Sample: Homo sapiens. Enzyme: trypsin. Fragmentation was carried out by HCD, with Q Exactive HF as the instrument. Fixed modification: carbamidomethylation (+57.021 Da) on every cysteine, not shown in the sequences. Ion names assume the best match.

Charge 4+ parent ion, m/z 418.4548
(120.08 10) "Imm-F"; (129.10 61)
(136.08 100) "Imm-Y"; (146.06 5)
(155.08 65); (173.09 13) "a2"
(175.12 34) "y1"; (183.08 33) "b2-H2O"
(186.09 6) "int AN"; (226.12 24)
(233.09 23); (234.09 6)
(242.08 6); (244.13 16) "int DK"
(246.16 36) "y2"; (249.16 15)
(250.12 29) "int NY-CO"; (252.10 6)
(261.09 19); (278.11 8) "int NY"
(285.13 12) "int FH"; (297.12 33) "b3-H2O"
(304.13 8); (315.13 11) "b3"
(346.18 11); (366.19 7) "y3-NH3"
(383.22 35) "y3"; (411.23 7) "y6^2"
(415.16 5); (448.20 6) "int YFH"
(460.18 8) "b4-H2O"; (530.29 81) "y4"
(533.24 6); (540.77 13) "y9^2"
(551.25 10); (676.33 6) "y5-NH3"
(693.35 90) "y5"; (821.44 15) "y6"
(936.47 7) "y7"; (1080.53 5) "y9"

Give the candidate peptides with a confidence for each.
- EANYIGSDKYFHAR (prob. 0.99)